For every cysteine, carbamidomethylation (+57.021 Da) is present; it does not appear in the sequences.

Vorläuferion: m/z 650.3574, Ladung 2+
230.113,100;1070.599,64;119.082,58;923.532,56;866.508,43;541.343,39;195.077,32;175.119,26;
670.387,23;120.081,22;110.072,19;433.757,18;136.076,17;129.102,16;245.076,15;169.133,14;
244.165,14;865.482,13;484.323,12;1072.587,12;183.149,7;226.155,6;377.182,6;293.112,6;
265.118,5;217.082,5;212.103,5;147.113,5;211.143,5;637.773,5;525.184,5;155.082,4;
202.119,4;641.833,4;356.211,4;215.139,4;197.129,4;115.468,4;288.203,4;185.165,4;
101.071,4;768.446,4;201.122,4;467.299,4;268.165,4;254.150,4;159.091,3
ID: TQFGPVEGPLVR (confidence 99%)
Modified residues: none
Chemical formula: C59H94N16O17
Monoisotopic mass: 1298.6983 Da
Cleavages seen: 7 of 11
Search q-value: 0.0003
Organism: Homo sapiens
Assigned peaks: imm Q at 101.071 | imm F at 120.081 | internal-GP at 155.082 | internal-PV-CO at 169.133 | y1+ at 175.119 | internal-PL-CO at 183.149 | internal-PV at 197.129 | a2+ at 202.119 | internal-PL at 211.143 | b2-H2O+ at 212.103 | b2+ at 230.113 | internal-GPV at 254.150 | internal-GPL at 268.165 | b3+ at 377.182 | y8++ at 433.757 | y4-NH3+ at 467.299 | y4+ at 484.323 | y5+ at 541.343 | y6+ at 670.387 | y8+ at 866.508 | y9+ at 923.532 | y10+ at 1070.599

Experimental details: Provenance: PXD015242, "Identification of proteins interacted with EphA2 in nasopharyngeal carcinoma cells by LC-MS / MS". The biological source of the sample is Homo sapiens. Conditions of this sample: strain: 5-8F nasopharyngeal carcinoma cell line; material: cell lysate; health: nasopharyngeal carcinoma; extract: anti-EphA2 co-immunoprecipitate, SDS-PAGE in-gel tryptic digest. The digestion used trypsin. Recorded with HCD fragmentation (instrument: Q Exactive).